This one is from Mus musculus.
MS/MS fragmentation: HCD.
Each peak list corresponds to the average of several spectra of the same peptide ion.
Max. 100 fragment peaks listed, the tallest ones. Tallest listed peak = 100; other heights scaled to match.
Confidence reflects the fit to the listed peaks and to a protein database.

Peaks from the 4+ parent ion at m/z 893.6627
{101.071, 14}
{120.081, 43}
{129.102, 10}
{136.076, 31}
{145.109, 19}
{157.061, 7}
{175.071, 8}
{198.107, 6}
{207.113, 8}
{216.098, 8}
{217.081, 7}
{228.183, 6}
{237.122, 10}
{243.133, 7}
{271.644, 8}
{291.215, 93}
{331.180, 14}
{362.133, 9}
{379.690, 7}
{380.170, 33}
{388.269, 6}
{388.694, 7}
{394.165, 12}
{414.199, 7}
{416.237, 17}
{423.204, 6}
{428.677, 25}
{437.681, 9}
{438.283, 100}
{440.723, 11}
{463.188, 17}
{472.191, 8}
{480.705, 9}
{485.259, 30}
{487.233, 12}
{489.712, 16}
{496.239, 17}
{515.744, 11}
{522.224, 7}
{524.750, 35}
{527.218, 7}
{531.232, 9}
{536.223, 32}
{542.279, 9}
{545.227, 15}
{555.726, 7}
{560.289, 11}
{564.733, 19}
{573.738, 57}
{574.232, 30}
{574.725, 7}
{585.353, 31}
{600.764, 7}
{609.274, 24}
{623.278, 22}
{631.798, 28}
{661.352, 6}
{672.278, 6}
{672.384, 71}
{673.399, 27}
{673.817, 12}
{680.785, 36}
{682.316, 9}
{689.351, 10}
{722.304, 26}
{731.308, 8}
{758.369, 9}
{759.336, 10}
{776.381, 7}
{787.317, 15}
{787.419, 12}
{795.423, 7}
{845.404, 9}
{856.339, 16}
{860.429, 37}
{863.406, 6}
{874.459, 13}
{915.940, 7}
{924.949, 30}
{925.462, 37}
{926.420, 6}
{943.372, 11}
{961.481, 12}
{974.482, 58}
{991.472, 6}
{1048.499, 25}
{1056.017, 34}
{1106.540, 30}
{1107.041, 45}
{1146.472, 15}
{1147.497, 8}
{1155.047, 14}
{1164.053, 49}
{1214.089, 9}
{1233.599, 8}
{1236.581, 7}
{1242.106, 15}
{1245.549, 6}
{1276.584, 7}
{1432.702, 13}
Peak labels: 101.071 = Q immonium, 120.081 = F immonium, 136.076 = Y immonium, 145.109 = whole tag, 157.061 = int. SS-H2O, 175.071 = int. SS, 216.098 = int. SQ, 217.081 = int. DT, 243.133 = b3-H3PO4++, 271.644 = b4-H3PO4++, 291.215 = y1, 388.694 = b6-H3PO4++, 394.165 = b5++, 416.237 = b2, 428.677 = b6-H2O++, 437.681 = b6++, 438.283 = y2, 472.191 = b7-H2O++, 485.259 = b3-H3PO4, 496.239 = b8-H3PO4++, 515.744 = y8-H2O++, 524.750 = y8++, 536.223 = b8-H2O++, 542.279 = b4-H3PO4, 545.227 = b8++, 564.733 = b9-H2O++, 573.738 = b9++, 574.232 = b9++ iso1, 574.725 = b9++ iso2, 585.353 = y3, 623.278 = b10++, 631.798 = b11-H3PO4++, 672.278 = b11-NH3++, 672.384 = y4, 680.785 = b11++, 682.316 = b12-H3PO4++, 689.351 = b5-H3PO4, 722.304 = b12-H2O++, 731.308 = b12++, 759.336 = a5, 776.381 = y19+++, 787.317 = b5, 787.419 = y5, 856.339 = b6-H2O, 860.429 = y14++, 863.406 = b7-H3PO4, 915.940 = y15-H2O++, 924.949 = y15++, 925.462 = y15++ iso1, 943.372 = b7-H2O, 961.481 = y7, 974.482 = y16++, 991.472 = b8-H3PO4, 1048.499 = y8, 1056.017 = y17++, 1106.540 = y18++, 1107.041 = y18++ iso1, 1146.472 = b9, 1155.047 = y19-H2O++, 1164.053 = y19++, 1233.599 = y21-NH3++, 1236.581 = y10, 1242.106 = y21++, 1245.549 = b10, 1432.702 = y12
Suggested sequence: [iTRAQ4plex]-RDS[Phospho]GFSSQGVDTYVEMRPVSTSSSDSFFK[iTRAQ4plex] (confidence 99%)
Modified residues: an iTRAQ 4-plex tag on the N-terminus, phosphorylation on S3 and an iTRAQ 4-plex tag on K29
Molecular formula: C145[13C]6H232N39[15N]2O55PS
Calculated mass: 3570.6218 Da
Protein's organism: Mus musculus
Residues whose order the peaks leave open: R1-D2, S3-F5, S7-Q8, M16-R17, P18-V19, S20-T21